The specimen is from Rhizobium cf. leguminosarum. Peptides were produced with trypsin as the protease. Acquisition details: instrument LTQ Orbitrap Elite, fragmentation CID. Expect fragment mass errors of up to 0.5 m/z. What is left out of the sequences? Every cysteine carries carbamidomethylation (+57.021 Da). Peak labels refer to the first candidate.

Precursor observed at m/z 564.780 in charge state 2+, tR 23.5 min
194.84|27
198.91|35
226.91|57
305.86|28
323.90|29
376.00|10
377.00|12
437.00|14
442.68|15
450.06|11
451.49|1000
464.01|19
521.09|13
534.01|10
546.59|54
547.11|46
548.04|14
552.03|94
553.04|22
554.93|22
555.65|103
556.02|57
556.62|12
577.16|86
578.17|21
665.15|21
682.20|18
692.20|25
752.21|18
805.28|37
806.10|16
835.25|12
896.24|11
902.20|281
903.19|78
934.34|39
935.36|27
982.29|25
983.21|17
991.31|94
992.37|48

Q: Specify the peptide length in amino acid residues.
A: The peptide is 10 residues long.

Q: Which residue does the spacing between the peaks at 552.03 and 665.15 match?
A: Taking the difference yields 113.12, in agreement with leucine or isoleucine (L/I), residue mass 113.08.

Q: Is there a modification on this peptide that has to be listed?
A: No reportable modification.

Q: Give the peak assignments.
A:
577.16,y5
692.20,y6
805.28,y7
934.34,y8
991.31,y9
194.84,b2
323.90,b3
552.03,b5
665.15,b6
752.21,b7
982.29,b9
305.86,b3-H2O
835.25,b8-H2O
555.65,precursor-H2O^2+
553.04,b5 isotope
578.17,y5 isotope
806.10,y7 isotope
935.36,y8 isotope
983.21,b9 isotope
992.37,y9 isotope

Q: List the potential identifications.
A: HGELDISTEK
Estimated confidence: confident

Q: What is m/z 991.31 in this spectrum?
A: What appears at m/z 991.31 is y9, namely the last 9 residues (GELDISTEK), charge 1+.